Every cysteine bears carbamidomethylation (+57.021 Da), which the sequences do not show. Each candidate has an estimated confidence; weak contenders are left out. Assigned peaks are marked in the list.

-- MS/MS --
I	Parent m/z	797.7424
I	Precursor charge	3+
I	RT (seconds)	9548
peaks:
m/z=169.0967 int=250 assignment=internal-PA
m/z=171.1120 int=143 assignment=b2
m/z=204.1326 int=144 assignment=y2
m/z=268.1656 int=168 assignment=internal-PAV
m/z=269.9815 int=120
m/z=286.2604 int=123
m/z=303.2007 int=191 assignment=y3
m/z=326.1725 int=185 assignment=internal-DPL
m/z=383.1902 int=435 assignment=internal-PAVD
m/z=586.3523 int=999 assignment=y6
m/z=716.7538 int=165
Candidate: GIYPAVDPLDSTSTM(ox)LQPSVVGK
How sure: 0.60
Neutral mass: 2390.205 Da

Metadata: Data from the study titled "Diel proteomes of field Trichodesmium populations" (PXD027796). Field populations of the nitrogen-fixing cyanobacterium Trichodesmium were sampled over a diel cycle in the subtropical Atlantic to follow day-night oscillations of the proteome. Colonies were collected in biological triplicate at several time points, and the study asks how photosynthesis and nitrogen fixation can occur together during the day. Sample conditions: organism: Trichodesmium; material: colonies of mixed morphology; setting: open ocean surface, subtropical Atlantic; extract: SDS protein extract, tryptic digest. Proteolytic enzyme: trypsin. Spectra were acquired on Q Exactive HF.